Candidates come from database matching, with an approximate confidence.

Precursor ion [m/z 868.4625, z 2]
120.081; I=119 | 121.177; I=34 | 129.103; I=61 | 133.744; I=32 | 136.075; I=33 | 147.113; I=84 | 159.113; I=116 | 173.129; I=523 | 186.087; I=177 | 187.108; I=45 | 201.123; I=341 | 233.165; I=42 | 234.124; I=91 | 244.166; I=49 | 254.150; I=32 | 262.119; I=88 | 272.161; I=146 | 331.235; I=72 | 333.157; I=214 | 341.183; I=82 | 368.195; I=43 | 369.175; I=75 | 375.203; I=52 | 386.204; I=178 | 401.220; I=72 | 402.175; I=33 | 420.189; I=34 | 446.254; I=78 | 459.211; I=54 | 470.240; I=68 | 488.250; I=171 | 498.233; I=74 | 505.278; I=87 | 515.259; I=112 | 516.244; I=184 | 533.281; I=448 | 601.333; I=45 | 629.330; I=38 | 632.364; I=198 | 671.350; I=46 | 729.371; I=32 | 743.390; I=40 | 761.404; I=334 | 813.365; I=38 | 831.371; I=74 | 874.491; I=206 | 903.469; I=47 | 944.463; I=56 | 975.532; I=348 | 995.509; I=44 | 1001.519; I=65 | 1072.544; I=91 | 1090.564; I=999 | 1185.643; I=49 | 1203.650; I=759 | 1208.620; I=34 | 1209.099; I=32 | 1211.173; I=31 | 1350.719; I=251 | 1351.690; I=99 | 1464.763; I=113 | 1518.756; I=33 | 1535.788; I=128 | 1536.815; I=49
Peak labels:
147.113 → y1 +K
331.235 → y3 +AI
632.364 → y6 +VSD
761.404 → y7 +E
874.491 → y8 +L
1090.564 → y10 +DT
1203.650 → y11 +I
1350.719 → y12 +F
1464.763 → y13 +N
1535.788 → y14 +A
201.123 → b2 +SI
272.161 → b3 +A
386.204 → b4 +N
129.103 → y1-H2O
743.390 → y7-H2O
1072.544 → y10-H2O
1185.643 → y11-H2O
254.150 → b3-H2O
368.195 → b4-H2O
369.175 → b4-NH3
515.259 → b5-H2O
516.244 → b5-NH3
629.330 → b6-NH3
173.129 → a2
244.166 → a3
159.113 → int VS-CO
186.087 → int AN
187.108 → int VS
234.124 → int NF-CO
262.119 → int NF
333.157 → int ANF
375.203 → int NFI
459.211 → int DTLE
120.081 → imm(F)
Call: SIANFIDTLEVSDAIK
Match confidence: 0.99
Lower-ranked matches: nothing close
Molecular formula: C77H126N18O27
Theoretical neutral mass: 1734.9040 Da
Bond coverage: 10 of 15
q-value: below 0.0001
Observed mass: 1734.910 Da

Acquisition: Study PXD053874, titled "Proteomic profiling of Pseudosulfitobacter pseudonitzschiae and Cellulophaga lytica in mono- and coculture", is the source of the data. The study's record names Cellulophaga lytica and Pseudosulfitobacter pseudonitzschiae. The sample: material: cells from agar colonies; medium: RMAR agar (1.2% agar). Enzymatic digestion was performed using trypsin. Acquired on Orbitrap Exploris 480 with HCD.